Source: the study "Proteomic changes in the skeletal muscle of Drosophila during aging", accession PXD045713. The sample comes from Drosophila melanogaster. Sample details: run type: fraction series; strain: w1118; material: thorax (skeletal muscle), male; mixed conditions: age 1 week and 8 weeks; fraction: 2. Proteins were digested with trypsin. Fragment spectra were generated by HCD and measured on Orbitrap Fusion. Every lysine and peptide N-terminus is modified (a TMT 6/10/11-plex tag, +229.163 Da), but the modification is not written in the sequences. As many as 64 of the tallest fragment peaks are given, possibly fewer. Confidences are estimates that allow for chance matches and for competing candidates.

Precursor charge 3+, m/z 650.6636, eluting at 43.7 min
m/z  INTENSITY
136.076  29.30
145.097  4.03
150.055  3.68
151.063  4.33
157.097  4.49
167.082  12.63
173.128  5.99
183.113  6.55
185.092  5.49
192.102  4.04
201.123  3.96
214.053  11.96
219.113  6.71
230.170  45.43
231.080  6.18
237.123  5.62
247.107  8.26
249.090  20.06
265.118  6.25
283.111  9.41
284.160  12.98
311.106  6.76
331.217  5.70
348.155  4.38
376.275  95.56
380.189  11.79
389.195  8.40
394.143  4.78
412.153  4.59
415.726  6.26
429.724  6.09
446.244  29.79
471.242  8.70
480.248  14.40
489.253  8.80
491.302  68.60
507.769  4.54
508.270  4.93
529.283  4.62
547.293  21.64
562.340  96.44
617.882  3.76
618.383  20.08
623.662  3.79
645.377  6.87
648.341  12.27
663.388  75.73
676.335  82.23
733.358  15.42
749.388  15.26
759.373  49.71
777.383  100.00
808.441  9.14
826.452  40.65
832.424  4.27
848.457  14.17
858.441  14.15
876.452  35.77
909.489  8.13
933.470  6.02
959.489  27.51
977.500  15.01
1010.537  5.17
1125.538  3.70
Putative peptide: TDTETVTM(+15.99)YTADK, 99%
Molecular formula: C77[13C]8H138N16[15N]2O31S | Theoretical neutral mass: 1948.9705 Da | Error: -0.8 ppm | Cleavages seen: 12 of 12 | Observed mass: 1948.969 Da | Order not shown by the fragments: none
Peak annotations: 777.383 = b5+, 562.340 = y3+, 376.275 = y1+, 676.335 = b4+, 663.388 = y4+, 491.302 = y2+, 759.373 = b5-H2O+, 230.170 = intact tag, 826.452 = y5+, 876.452 = b6+, 446.244 = b2+, 136.076 = imm. Y, 959.489 = b7-H2O+, 547.293 = b3+, 249.090 = int. TM(+15.99), 749.388 = a5+, 977.500 = b7+, 848.457 = a6+, 858.441 = b6-H2O+, 648.341 = a4+, 283.111 = int. M(+15.99)Y-CO, 808.441 = y5-H2O+, 247.107 = int. YT-H2O, 909.489 = y6-CH4SO+, 645.377 = y4-H2O+, 311.106 = int. M(+15.99)Y, 183.113 = int. TV-H2O, 265.118 = int. YT, 231.080 = int. TM(+15.99)-H2O, 173.128 = int. TV-CO, 331.217 = b1+, 237.123 = int. YT-CO, 1010.537 = y7-CH4SO+, 394.143 = int. TM(+15.99)Y-H2O, 529.283 = b3-H2O+, 412.153 = int. TM(+15.99)Y, 201.123 = int. TV